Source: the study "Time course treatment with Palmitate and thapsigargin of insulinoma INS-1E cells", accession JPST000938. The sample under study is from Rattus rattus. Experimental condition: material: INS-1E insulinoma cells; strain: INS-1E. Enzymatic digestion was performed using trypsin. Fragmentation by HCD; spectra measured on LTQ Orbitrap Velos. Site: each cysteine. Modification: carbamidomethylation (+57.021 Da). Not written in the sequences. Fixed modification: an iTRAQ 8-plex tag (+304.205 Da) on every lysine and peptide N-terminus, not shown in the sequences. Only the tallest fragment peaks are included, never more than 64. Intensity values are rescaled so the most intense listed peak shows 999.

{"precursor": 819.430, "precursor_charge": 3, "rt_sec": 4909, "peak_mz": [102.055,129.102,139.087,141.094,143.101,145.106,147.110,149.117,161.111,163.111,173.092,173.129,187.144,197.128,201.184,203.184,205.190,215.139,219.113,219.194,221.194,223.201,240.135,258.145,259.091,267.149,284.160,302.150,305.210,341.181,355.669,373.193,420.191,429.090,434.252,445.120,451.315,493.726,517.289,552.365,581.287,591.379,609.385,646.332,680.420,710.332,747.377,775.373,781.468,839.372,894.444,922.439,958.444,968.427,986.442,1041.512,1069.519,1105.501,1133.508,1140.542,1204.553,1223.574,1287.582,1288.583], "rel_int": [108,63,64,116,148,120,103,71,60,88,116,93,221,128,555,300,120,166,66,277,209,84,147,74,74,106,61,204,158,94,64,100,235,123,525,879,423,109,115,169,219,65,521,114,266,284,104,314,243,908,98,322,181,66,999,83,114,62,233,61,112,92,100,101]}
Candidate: EM[Oxidation]EEFFATLGSLTAGTK (99%)
Modifications: oxidation on M2
Calculated monoisotopic mass: 2455.2766 Da
Explained intensity: 62%
Cleavages seen: 12 of 16
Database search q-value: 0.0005
Protein match: Rho GTPase activating protein 22 (Arhgap22, A0A0G2JTT7)
Neutral mass: 2455.268 Da
Order not shown by the fragments: T8-L12
Fragment assignments: 986.442 -> b5, 839.372 -> b4, 434.252 -> b1, 609.385 -> y3, 451.315 -> y1, 922.439 -> b5-CH4SO, 775.373 -> b4-CH4SO, 710.332 -> b3, 680.420 -> y4, 781.468 -> y5, 1133.508 -> b6, 187.144 -> int. TL-CO, 581.287 -> b2, 958.444 -> a5, 552.365 -> y2, 215.139 -> int. TL, 305.210 -> tag ion, 240.135 -> int. LGS-H2O, 197.128 -> int. TL-H2O, 173.092 -> int. AT, 517.289 -> b2-CH4SO, 1069.519 -> b6-CH4SO, 646.332 -> b3-CH4SO, 1204.553 -> b7, 102.055 -> immonium E, 1288.583 -> b8-H2O isotope, 1287.582 -> b8-H2O, 259.091 -> int. EE, 258.145 -> int. LGS, 219.113 -> int. FA, 968.427 -> b5-H2O, 591.379 -> y3-H2O, 1105.501 -> a6, 1140.542 -> b7-CH4SO